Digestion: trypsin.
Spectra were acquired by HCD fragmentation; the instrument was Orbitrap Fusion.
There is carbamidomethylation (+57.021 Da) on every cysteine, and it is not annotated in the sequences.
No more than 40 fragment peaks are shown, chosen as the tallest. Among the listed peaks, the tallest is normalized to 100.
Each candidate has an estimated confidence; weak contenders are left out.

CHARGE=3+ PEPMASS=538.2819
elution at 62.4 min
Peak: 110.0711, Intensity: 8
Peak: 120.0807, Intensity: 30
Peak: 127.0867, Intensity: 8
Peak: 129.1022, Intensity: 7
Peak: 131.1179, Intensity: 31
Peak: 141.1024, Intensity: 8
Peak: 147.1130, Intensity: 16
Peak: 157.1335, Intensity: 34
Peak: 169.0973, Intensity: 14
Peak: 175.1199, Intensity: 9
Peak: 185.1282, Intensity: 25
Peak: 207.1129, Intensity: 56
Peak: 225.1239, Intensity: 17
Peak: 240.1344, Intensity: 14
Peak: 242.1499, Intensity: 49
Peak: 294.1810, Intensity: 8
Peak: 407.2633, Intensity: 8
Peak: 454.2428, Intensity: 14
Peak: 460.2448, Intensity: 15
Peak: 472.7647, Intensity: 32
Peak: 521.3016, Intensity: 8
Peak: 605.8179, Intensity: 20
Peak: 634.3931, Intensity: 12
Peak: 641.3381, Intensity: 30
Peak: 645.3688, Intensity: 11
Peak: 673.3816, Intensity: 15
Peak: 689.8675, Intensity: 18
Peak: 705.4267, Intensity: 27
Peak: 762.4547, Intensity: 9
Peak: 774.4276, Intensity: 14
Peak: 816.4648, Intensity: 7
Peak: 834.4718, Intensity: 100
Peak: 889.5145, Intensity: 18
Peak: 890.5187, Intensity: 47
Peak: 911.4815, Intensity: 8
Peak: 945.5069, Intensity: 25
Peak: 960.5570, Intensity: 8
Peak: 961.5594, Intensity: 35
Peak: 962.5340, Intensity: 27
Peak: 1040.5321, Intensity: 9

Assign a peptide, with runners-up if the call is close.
{"SFPAAVEHTIQWAR": 0.90}

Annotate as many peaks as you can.
110.0711: H immonium | 120.0807: F immonium | 175.1199: y1 | 207.1129: a2 | 240.1344: internal PAA | 460.2448: y12 3+ | 605.8179: y10 2+ | 641.3381: y11 2+ | 673.3816: y5 | 689.8675: y12 2+ | 774.4276: y6 | 911.4815: y7 | 1040.5321: y8
Looks chimeric with: LQEALNLFK (2+), giving 147.1130: y1 | 242.1499: b2 | 294.1810: y2 | 407.2633: y3 | 634.3931: y5 | 705.4267: y6 | 834.4718: y7 | 962.5340: y8